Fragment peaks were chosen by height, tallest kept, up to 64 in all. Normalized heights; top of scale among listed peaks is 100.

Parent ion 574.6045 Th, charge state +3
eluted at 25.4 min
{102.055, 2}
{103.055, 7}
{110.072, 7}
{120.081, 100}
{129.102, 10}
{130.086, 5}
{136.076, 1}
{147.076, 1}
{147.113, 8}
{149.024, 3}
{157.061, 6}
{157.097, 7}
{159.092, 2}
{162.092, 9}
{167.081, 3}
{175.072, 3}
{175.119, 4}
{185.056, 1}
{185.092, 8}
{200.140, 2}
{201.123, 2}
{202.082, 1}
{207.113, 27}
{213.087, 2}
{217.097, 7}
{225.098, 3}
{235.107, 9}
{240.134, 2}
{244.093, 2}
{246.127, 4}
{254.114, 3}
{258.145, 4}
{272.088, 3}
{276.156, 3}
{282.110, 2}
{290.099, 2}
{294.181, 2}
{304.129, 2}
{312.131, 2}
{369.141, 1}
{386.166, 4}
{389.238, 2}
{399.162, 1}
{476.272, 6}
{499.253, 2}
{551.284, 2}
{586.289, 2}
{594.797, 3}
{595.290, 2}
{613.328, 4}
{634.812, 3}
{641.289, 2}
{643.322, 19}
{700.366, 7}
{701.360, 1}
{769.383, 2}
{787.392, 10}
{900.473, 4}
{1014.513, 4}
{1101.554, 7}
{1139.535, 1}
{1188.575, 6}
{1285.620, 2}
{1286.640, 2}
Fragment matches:
147.113	y(1) +K
276.156	y(2) +E
389.238	y(3) +L
476.272	y(4) +S
613.328	y(5) +H
700.366	y(6) +S
787.392	y(7) +S
900.473	y(8) +L
1014.513	y(9) +N
1101.554	y(10) +S
551.284	y(10)²⁺
1188.575	y(11) +S
594.797	y(11)²⁺
1285.620	y(12) +P
643.322	y(12)²⁺
235.107	b(2) +FS
129.102	y(1)-H2O
130.086	y(1)-NH3
258.145	y(2)-H2O
769.383	y(7)-H2O
499.253	y(9)-NH3²⁺
586.289	y(11)-NH3²⁺
634.812	y(12)-NH3²⁺
217.097	b(2)-H2O
304.129	b(3)-H2O
207.113	a(2)
147.076	internal SS-CO
157.061	internal SS-H2O
157.097	internal PS-CO
167.081	internal PS-H2O
175.072	internal SS
185.092	internal PS
201.123	internal LS
202.082	internal SN
213.087	internal DP
225.098	internal SH
272.088	internal SSD-H2O
290.099	internal SSD
312.131	internal SSH
386.166	internal PSSN
399.162	internal SSHS
102.055	E immonium
110.072	H immonium
120.081	F immonium
Best match: FSSDPSSNLSSHSLEK 99%
Modifications: none; Molecular formula: C72H112N20O29; Calculated monoisotopic mass: 1720.7904 Da; Source protein: Extracellular serine/threonine protein kinase FAM20C (FAM20C, Q8IXL6); Location: 94-109; Species: Homo sapiens; Observed mass: 1720.792 Da

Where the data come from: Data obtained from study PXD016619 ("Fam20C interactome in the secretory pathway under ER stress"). Derived from Homo sapiens. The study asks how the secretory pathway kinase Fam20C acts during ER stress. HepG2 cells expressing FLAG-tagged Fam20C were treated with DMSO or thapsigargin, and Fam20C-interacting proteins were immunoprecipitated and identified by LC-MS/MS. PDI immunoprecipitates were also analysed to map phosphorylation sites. Recorded for this sample: strain: HepG2; material: cells; genotype: FLAG-tagged Fam20C overexpression; extract: anti-FLAG immunoprecipitation, in-gel digest. Enzymatic digestion was performed using trypsin. Acquisition: HCD on Q Exactive.